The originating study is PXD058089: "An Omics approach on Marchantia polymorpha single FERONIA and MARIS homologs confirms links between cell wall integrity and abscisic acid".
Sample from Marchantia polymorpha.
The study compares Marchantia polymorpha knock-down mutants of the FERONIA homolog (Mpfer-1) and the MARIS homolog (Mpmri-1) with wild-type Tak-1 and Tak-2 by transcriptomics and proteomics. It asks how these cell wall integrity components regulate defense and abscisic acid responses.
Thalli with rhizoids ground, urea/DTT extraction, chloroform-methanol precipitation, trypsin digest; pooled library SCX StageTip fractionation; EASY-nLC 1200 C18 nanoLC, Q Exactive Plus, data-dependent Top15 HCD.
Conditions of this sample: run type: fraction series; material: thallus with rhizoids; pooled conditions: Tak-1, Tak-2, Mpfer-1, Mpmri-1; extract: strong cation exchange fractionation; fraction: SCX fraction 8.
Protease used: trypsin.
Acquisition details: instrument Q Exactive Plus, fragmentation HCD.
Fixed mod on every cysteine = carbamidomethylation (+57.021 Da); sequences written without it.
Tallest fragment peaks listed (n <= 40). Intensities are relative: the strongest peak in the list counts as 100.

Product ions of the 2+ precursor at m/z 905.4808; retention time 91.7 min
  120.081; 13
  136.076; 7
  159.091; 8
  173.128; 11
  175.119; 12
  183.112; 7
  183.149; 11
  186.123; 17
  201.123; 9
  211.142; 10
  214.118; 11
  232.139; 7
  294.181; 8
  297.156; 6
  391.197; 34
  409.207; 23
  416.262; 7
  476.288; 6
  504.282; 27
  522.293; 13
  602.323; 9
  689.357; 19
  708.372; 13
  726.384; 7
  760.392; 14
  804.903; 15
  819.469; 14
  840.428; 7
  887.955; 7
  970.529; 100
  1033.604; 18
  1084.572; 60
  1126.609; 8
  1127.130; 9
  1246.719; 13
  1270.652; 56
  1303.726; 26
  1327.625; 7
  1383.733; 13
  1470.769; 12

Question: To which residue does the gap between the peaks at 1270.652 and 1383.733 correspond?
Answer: Difference 113.081, in line with leucine or isoleucine (L/I) (residue mass 113.084).

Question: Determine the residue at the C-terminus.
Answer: R, arginine.

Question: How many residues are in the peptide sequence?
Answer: Number of residues: 17.

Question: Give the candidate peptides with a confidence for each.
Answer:
1. EPLSLWNPLASGEALGR (prob. 99%)

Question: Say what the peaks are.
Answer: imm W = 159.091, internal LS-CO = 173.128, y1+ = 175.119, internal LS-H2O = 183.112, internal PL-CO = 183.149, internal LS = 201.123, internal PL = 211.142, y2+ = 232.139, b4-H2O+ = 409.207, y4+ = 416.262, b5-H2O+ = 522.293, y6+ = 602.323, y7+ = 689.357, b6-H2O+ = 708.372, b6+ = 726.384, y8+ = 760.392, b7+ = 840.428, y10+ = 970.529, y11+ = 1084.572, y12+ = 1270.652, y13+ = 1383.733, y14+ = 1470.769

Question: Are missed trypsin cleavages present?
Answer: No missed cleavages.

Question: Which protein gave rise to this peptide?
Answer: Glycosyltransferase (AXG93_4295s1420, A0A176WAP4), residues 64 to 80.

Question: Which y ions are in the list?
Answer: y1, y2, y4, y6, y7, y8, y10, y11, y12, y13 and y14.